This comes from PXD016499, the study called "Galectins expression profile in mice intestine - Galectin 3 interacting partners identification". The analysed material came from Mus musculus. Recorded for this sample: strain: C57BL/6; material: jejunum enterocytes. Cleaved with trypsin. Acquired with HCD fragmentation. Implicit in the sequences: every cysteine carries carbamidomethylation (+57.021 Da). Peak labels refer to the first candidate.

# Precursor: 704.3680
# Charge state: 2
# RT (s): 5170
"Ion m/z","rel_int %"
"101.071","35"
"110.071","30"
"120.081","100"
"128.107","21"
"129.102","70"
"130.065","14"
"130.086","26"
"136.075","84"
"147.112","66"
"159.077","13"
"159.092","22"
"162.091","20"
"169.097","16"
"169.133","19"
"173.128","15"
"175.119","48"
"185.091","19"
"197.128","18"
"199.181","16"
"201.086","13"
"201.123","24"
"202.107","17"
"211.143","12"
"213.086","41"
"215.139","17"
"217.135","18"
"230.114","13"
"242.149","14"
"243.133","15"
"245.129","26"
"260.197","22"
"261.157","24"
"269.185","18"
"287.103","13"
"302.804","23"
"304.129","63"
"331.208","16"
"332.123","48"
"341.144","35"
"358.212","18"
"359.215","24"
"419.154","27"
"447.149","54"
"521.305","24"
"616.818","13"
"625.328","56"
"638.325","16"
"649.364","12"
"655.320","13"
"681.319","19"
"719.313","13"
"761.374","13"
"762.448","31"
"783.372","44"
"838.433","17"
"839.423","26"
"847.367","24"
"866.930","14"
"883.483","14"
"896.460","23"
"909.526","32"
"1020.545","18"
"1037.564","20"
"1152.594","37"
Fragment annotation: imm. Q (101.07), imm. F (120.08), y1-H2O (129.10), y1-NH3 (130.09), y1 (147.11), b2 (159.08), y2 (260.20), int. PDQ (341.14), y4 (521.31), y10-NH3 2+ (616.82), y10 2+ (625.33), y5 (649.36), y6 (762.45), y7 (909.53), y8-NH3 (1020.55), y8 (1037.56), y9 (1152.59)
Call: GTPDQFLQNFLK, probability 99%
Molecular formula: C65H98N16O19 | Monoisotopic mass: 1406.7194 Da | Mass error: +1.4 ppm | Share of listed intensity explained: 35% | Cleavages seen: 9 of 11 | Protein: Sulfotransferase 2B1 (Sult2b1, O35400) | Residues: 167-178 | Taxon: Mus musculus | Neutral mass: 1406.721 Da | Termini: one end was not made by the enzyme | Order not shown by the fragments: G1-T2, N9-F10